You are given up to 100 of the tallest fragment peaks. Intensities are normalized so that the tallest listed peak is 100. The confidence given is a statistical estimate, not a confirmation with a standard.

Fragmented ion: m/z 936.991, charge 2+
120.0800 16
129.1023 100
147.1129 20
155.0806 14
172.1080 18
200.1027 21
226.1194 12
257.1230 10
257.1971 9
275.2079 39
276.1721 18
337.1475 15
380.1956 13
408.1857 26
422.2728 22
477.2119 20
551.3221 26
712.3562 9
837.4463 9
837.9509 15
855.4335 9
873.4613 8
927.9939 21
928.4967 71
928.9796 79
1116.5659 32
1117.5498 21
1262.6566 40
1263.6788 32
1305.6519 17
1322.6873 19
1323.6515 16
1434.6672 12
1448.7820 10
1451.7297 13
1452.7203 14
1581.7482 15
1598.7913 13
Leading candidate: QAGPASVPLRTEDEFKK
Estimated confidence: 99%
Monoisotopic mass: 1871.9741 Da; Explained intensity: 72%; Cleavages seen: 8 of 16; Source protein: Protein disulfide-isomerase A3 (Pdia3, P11598); Location: 131-147; Precursor neutral mass: 1871.967 Da; Residues whose order the peaks leave open: Q1-A2, P4-A5, S6-V7, P8-D13
Marked peaks:
147.1129,y1 +K
275.2079,y2 +K
422.2728,y3 +F
551.3221,y4 +E
1262.6566,y10
1448.7820,y12 +SV
837.4463,y15++ +GPA
200.1027,b2 +QA
257.1230,b3 +G
1322.6873,b13
1451.7297,b14 +E
1598.7913,b15 +F
129.1023,y1-H2O
257.1971,y2-H2O
337.1475,b4-NH3
408.1857,b5-NH3
1305.6519,b13-NH3
1434.6672,b14-NH3
1581.7482,b15-NH3
855.4335,b16-NH3++
172.1080,a2
927.9939,p-H2O++
928.4967,p-NH3++
155.0806,internal GP
226.1194,internal AGP
276.1721,internal FK
120.0800,Imm-F
837.9509,y15++ isotope

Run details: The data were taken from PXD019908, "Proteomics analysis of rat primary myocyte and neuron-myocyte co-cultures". The sample material stems from Rattus norvegicus. Enzymatic digestion was performed using trypsin. Instrument used: Q Exactive.